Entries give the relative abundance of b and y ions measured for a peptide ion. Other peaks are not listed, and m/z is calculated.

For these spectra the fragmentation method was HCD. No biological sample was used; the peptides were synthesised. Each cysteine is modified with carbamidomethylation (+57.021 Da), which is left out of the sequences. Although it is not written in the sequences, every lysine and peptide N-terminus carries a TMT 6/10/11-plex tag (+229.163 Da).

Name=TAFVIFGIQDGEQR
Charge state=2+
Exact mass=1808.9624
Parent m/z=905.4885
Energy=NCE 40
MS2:
489.242|100 y4
549.323|70 b3
402.255|51 b2
648.392|51 b4
303.178|47 y2
331.218|36 b1
175.119|28 y1
761.476|23 b5
965.566|11 b7
1049.501|8 y9
604.269|7 y5
902.433|7 y8
1162.585|7 y10
908.544|6 b6
1261.654|3 y11
1408.722|3 y12
1479.759|3 y13
432.220|2 y3
732.327|2 y6
845.411|2 y7
1078.650|1 b8

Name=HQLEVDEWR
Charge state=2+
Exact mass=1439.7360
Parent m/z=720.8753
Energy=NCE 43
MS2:
361.198|100 y2
175.119|65 y1
490.241|60 y3
367.229|57 b1
495.288|51 b2
737.414|36 b4
951.510|25 b6
608.372|17 b3
369.211|15 b4^2
704.336|15 y5
1074.521|12 y8
946.463|11 y7
605.268|7 y4
833.379|6 y6
1080.552|6 b7
476.258|4 b6^2
836.483|4 b5

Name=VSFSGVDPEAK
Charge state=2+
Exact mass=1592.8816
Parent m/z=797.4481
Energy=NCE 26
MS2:
673.408|100 y4
921.488|83 b7
788.435|18 y5
329.239|16 b1
447.313|14 y2
1265.657|10 y10
376.276|7 y1
806.461|7 b6
416.271|6 b2
563.339|6 b3
650.371|6 b4
1031.557|6 y8
1147.583|6 b9
944.525|5 y7
707.393|4 b5
1178.625|3 y9
1218.620|2 b10
887.504|1 y6

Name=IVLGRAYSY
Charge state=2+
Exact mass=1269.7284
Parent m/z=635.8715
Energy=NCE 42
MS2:
442.323|100 b2
343.254|77 b1
555.407|69 b3
928.489|66 y8
612.428|44 b4
269.113|36 y2
182.081|33 y1
384.768|33 b5^2
829.420|33 y7
716.336|29 y6
545.335|12 b8^2
501.819|8 b7^2
420.287|7 b6^2
659.315|7 y5

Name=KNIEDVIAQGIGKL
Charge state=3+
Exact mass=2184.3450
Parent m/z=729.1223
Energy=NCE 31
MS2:
529.816|100 b5^2
579.350|86 b6^2
635.892|81 b7^2
671.411|62 b8^2
546.381|48 y3
716.487|48 y5
735.440|33 b9^2
763.951|24 b10^2
915.582|19 y7
844.545|14 y6
472.302|12 b4^2
659.465|12 y4
820.493|10 b11^2
489.360|7 y2
621.885|7 y10^2
407.781|5 b3^2
422.776|5 y6^2
1028.667|5 y8
1127.735|5 y9
1157.693|5 b6
351.239|2 b2^2
458.295|2 y7^2
1058.625|2 b5
1270.777|2 b7
1341.814|2 b8

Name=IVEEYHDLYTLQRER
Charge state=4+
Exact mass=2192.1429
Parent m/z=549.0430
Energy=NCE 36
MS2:
597.317|100 y9^2
700.408|79 b4
539.804|56 y8^2
444.234|43 y10^3
665.847|42 y10^2
571.365|38 b3
863.471|35 b5
175.119|30 y1
558.282|30 b7^2
701.405|29 y5
343.254|22 b1
442.323|22 b2
483.262|14 y7^2
747.378|12 y11^2
498.588|11 y11^3
614.824|11 b8^2
696.356|9 b9^2
925.955|8 y14^2
500.769|6 b6^2
876.421|6 y13^2
811.900|4 y12^2
304.162|3 y2
401.730|3 y6^2
802.453|3 y6
351.206|2 y5^2
1078.600|2 y8
460.263|1 y3

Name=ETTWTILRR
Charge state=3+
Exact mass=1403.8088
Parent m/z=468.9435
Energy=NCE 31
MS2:
175.119|100 y1
561.308|80 b3
615.856|46 b8^2
747.387|28 b4
460.260|24 b2
523.809|24 y8^2
848.435|23 b5
557.388|20 y4
444.304|19 y3
658.436|15 y5
359.213|13 b1
422.761|12 y6^2
279.198|10 y4^2
961.519|10 b6
329.722|9 y5^2
331.220|9 y2
1074.603|6 b7

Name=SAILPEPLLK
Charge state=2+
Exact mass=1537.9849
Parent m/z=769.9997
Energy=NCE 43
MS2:
388.239|100 b2
501.323|92 b3
376.276|54 y1
699.497|52 y4
614.407|40 b4
317.202|31 b1
489.360|24 y2
925.592|22 y6
840.503|8 b6
602.444|4 y3
1038.676|4 y7
828.539|3 y5
711.460|2 b5
1050.640|1 b8

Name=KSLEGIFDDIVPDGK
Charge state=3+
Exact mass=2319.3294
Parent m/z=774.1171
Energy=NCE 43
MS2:
433.297|100 y2
645.377|62 y4
487.308|58 b5^2
732.411|44 b9^2
458.797|37 b4^2
548.324|30 y3
543.850|21 b6^2
674.897|16 b8^2
394.276|12 b3^2
323.192|11 y4^2
337.734|11 b2^2
376.276|10 y1
587.428|10 b1
973.608|8 b5
744.445|7 y5
617.384|6 b7^2
674.460|5 b2
916.587|5 b4
294.218|4 b1^2
787.544|3 b3
1463.815|3 b9
1086.692|2 b6

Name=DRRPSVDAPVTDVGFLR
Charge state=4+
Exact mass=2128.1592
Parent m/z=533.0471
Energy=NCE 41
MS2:
528.293|100 b7^2
492.293|57 y4
352.531|45 b7^3
563.812|45 b8^2
591.361|32 y5
175.119|18 y1
408.561|17 b9^3
706.388|16 y6
376.210|15 b8^3
807.436|14 y7
345.197|13 b1
612.338|10 b9^2
769.910|9 b12^2
661.873|7 b10^2
435.271|6 y3
288.203|5 y2
470.780|5 b6^2
475.267|4 b11^3
329.203|2 b3^2
712.396|2 b11^2
906.504|2 y8
501.298|1 b2
657.399|1 b3
688.364|1 y13^2

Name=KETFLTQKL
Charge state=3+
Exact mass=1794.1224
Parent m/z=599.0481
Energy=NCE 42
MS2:
482.797|100 b4^2
409.263|93 b3^2
718.466|93 y4
489.360|64 y2
539.339|53 b5^2
358.739|51 b2^2
617.418|49 y3
589.863|34 b6^2
831.550|34 y5
964.587|28 b4
653.892|23 b7^2
716.471|18 b2
817.518|18 b3
1077.671|18 b5
294.218|17 b1^2
978.619|14 y6
1079.666|14 y7
587.428|13 b1
1208.709|13 y8
540.337|10 y7^2
1178.719|10 b6
1306.777|9 b7

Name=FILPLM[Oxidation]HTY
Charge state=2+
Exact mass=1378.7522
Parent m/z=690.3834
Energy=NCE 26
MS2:
599.846|100 b8^2
960.579|62 b6
549.323|44 b7^2
603.407|43 b3
813.544|30 b5
420.188|26 y3
777.360|15 y6
490.323|11 b2
283.129|7 y2
567.223|6 y4
1097.638|6 b7
377.239|5 b1
890.444|3 y7
700.460|2 b4
1003.528|2 y8
182.081|1 y1